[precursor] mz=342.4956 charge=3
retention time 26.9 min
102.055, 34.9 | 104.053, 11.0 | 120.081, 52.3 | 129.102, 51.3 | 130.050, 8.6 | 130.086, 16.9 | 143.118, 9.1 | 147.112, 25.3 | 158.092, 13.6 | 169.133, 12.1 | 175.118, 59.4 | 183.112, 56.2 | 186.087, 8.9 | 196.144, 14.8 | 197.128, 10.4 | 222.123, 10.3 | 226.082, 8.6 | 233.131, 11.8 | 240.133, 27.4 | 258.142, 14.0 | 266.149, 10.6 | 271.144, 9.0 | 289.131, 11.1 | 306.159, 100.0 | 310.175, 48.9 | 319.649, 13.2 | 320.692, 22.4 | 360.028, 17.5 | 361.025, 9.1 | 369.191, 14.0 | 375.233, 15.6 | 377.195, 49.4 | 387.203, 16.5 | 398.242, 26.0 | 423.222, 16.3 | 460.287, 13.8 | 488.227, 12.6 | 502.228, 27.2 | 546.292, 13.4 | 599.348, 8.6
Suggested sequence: EKFDEAMR
ID confidence: strong, 95%
Modifications: none | Elemental formula: C43H68N12O15S | Bond coverage: 4 of 7 | Observed mass: 1024.465 Da
Peak labels: 306.159 is y2; 175.118 is y1; 120.081 is F immonium; 377.195 is y3; 102.055 is a1; 240.133 is b2-18; 502.228 is b4-18; 387.203 is b3-18; 258.142 is b2; 158.092 is y1-17; 488.227 is y4-18; 289.131 is y2-17; 104.053 is M immonium

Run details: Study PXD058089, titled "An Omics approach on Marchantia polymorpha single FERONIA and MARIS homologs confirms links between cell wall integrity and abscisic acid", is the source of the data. Organism: Marchantia polymorpha. Sample details: run type: fraction series; material: thallus with rhizoids; pooled conditions: Tak-1, Tak-2, Mpfer-1, Mpmri-1; extract: strong cation exchange fractionation; fraction: SCX fraction 7. Proteolytic enzyme: trypsin. Fragmentation: HCD; instrument: Q Exactive Plus.